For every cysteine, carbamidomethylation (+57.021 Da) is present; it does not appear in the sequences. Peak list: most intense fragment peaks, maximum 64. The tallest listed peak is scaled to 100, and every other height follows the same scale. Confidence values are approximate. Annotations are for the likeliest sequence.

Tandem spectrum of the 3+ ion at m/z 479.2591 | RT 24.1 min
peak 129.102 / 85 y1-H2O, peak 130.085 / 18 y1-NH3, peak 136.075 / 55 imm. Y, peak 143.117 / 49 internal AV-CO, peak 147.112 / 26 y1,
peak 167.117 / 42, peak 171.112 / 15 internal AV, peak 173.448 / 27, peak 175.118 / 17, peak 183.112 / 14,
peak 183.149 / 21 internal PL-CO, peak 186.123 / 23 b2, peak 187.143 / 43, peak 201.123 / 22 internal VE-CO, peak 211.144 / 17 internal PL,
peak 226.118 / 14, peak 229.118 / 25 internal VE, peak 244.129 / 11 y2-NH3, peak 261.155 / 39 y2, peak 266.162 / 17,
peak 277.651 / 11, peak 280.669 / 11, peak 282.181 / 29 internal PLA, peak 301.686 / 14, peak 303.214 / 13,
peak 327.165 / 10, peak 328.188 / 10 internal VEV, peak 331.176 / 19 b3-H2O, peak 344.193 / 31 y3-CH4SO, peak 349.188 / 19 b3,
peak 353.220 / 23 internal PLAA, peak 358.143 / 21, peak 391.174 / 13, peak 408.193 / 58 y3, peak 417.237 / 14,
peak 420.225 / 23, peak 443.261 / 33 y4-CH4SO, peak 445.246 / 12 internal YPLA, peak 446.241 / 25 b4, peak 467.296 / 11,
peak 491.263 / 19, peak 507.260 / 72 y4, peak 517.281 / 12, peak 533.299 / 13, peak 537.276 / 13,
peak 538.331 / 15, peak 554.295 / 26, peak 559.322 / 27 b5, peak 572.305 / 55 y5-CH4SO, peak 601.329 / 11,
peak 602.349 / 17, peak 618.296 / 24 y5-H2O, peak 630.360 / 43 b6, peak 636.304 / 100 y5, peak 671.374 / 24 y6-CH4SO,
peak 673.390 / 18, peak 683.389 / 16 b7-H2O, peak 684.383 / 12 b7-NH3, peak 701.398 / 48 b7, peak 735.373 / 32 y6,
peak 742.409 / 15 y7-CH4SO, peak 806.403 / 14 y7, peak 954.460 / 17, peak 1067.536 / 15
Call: GKYPLAAVEVM(ox)NK, probability 99%
Modifications: oxidation on M11 | Chemical formula: C64H106N16O19S | Calculated mass: 1434.7541 Da | Bonds covered: 11 of 12 | Protein match: Pyruvate kinase (pyk, D5RFQ4) | Location: 321-333 | Protein's organism: Fusobacterium nucleatum | Measured neutral mass: 1434.755 Da

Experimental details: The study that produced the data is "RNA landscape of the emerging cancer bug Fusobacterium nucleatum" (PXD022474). Taxonomy: Fusobacterium nucleatum subsp. nucleatum ATCC 23726. Experimental condition: strain: ATCC 23726. Enzyme: trypsin. Instrument and fragmentation method: Orbitrap Fusion, HCD.